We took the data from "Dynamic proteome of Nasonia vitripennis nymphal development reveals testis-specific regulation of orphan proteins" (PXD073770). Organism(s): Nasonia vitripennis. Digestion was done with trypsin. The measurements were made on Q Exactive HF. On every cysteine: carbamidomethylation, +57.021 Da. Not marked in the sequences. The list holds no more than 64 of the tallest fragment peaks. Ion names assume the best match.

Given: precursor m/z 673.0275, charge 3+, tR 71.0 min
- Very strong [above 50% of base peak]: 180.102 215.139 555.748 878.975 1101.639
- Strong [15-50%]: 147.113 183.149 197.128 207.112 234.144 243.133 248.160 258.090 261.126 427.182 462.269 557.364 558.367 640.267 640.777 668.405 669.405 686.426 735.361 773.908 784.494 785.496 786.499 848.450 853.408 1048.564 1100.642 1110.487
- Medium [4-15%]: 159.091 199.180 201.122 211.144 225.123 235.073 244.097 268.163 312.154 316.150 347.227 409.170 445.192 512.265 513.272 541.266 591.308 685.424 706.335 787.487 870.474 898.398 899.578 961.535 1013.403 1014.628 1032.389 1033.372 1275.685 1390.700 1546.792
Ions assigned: 147.113 is y1 +K; 735.361 is y6; 848.450 is y7 +I; 961.535 is y8 +L; 1048.564 is y9 +S; 1275.685 is y11 +NL; 1390.700 is y12 +D; 1546.792 is y14 +GV; 773.908 is y14^2; 878.975 is y16^2 +PL; 261.126 is b2 +LM[+15.9949]; 316.150 is y5-17^2; 870.474 is y16-17^2; 197.128 is b2-64
Top candidate: LM[+15.9949]PLGVDNLSLISDETRK
Confidence in the match: 99%
Modifications: oxidation on M2
Monoisotopic mass: 2016.0561 Da
Bond coverage: 9 of 17
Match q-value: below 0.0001
Precursor neutral mass: 2016.061 Da
Order taken from the database: L1-M2, P3-L4, G5-V6, N8-L9, S13-R17